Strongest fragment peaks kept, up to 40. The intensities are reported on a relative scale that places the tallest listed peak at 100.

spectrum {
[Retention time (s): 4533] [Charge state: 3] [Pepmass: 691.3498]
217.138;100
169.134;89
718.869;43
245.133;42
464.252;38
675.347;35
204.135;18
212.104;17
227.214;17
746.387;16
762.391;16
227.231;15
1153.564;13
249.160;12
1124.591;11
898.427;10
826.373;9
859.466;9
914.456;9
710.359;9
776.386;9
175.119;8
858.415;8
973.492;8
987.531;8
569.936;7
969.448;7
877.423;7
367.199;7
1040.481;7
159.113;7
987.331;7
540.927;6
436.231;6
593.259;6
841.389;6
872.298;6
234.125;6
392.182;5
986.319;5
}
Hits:
* LMLYDPNTHQLAPNPYGK | 0.99
Modified residues: none; Elemental formula: C94H142N24O27S; Calculated mass: 2071.0197 Da; Bonds covered: 11 of 17; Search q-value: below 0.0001; Protein: Receptor protein-tyrosine kinase (egfra, Q7SZF7); Taxon: Danio rerio; Measured neutral mass: 2071.028 Da; Order taken from the database: L1-M2, L3-Y4, P6-T8, P13-N14, G17-K18
Peak identities:
| m/z | ion |
|---|---|
| 217.138 | a(2) |
| 718.869 | y(13)^2 |
| 245.133 | b(2) |
| 464.252 | y(4) |
| 675.347 | y(6) |
| 204.135 | y(2) |
| 212.104 | internal PN |
| 746.387 | y(7) |
| 1124.591 | y(10) |
| 859.466 | y(8) |
| 914.456 | y(16)^2 |
| 710.359 | y(13)-NH3^2 |
| 776.386 | y(14)^2 |
| 987.531 | y(9) |
| 367.199 | y(3) |
| 392.182 | internal LYD |

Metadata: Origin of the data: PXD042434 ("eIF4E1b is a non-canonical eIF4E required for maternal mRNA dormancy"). The sample originates from Danio rerio. Proteolysis was carried out with trypsin. Fragmentation type: HCD.